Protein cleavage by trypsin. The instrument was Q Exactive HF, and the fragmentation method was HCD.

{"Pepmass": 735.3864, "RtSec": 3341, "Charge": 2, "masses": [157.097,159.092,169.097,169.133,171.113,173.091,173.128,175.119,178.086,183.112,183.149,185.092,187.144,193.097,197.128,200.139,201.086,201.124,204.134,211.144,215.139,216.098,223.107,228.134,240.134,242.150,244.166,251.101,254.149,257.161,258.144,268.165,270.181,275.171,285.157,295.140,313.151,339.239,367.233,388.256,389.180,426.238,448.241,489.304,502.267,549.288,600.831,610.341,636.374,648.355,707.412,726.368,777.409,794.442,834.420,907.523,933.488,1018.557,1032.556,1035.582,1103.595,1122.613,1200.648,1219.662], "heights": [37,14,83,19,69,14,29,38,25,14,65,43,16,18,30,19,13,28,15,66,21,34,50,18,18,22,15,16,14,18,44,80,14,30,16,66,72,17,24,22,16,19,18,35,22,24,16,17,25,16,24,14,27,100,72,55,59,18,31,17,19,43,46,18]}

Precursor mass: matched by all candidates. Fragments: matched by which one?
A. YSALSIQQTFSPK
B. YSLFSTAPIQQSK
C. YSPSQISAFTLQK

Answer: C
The b and y ions that match come to 4 for A, 3 for B and 12 for C.

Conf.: 99%
Assignments:
ion	m/z
y7+	794.442
int(PSQ)	313.151
int(PSQ-H2O)	295.140
y8+	907.523
a2+	223.107
y2-NH3+	258.144
y10+	1122.613
y4+	489.304
y2+	275.171
y7-NH3+	777.409
y5+	636.374
y6+	707.412
y3+	388.256
int(PSQI)	426.238
y9-NH3+	1018.557
y11+	1219.662
y2-H2O+	257.161
y9+	1035.582
y11++	610.341
b2+	251.101